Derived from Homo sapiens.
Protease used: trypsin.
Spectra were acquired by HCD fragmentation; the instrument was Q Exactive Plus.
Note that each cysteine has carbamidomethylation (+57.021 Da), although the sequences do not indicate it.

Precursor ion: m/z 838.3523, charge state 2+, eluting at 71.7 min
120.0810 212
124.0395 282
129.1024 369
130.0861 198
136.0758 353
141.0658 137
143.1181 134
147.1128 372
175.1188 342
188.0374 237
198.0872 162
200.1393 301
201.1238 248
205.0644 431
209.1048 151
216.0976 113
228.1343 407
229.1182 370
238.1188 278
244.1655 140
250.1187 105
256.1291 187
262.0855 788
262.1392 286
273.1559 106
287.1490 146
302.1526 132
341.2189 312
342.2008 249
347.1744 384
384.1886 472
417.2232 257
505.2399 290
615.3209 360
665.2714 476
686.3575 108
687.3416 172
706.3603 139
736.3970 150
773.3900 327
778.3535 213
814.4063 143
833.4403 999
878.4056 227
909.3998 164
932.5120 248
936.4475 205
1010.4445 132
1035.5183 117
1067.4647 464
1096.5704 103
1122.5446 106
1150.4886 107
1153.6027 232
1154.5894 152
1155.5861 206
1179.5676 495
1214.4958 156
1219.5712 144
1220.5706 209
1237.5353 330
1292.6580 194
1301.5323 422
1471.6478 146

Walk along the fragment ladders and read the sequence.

A precursor at m/z 838.3523 with charge 2+ means a neutral mass of 1674.690 Da.

Reading from the C-terminal end, the y series starts at water plus a proton (19.018):
y1 147.1128: +128.0950 = K
y2 262.1392: +115.0264 = D
y4 505.2399: +243.1007 = tentatively D + Q, or E + N, or G + W, order unknown
y5 665.2714: +160.0315 = C(+57.02)
y6 778.3535: +113.0821 = L/I
y7 909.3998: +131.0463 = M
y8 1010.4445: +101.0447 = T
y9 1067.4647: +57.0202 = G
y10 1214.4958: +147.0311 = M(+15.99)
y11 1301.5323: +87.0365 = S
y13 1471.6478: +170.1155 = tentatively A + V, or G + L/I, order unknown
Beyond the last y ion, up to the whole peptide (MH+): 204.05 = tentatively G + M(+15.99), order unknown

b series (read from the N-terminus; start 1.007, a proton):
b2 205.0644: +204.0571 = tentatively G + M(+15.99), order unknown
b3 262.0855: +57.0211 = G

Across the two ladders, b 262.0855 to the complement of y 1301.5323: 113.09 = L/I

Sequence with mass gaps: (204.0571 Da)GLSM[+15.9949]GTMLC(243.1007 Da)DK. Each L may be isoleucine.

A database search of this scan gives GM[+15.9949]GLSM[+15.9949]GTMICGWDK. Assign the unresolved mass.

GM[+15.9949] accounts for the 204.0571 gap (calc. 204.057).
GW accounts for the 243.1007 gap (calc. 243.101).
The whole peptide comes to 1674.687 Da, against 1674.690 measured.

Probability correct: 0.99
Ions assigned: 262.0855: b3, 665.2714: y5, 1067.4647: y9, 205.0644: b2, 1301.5323: y11, 147.1128: y1, 129.1024: y1-H2O, 1237.5353: y11-CH4SO, 505.2399: y4, 262.1392: y2, 778.3535: y6, 130.0861: y1-NH3, 909.3998: y7, 198.0872: b3-CH4SO, 1214.4958: y10, 1471.6478: y13, 141.0658: b2-CH4SO, 1010.4445: y8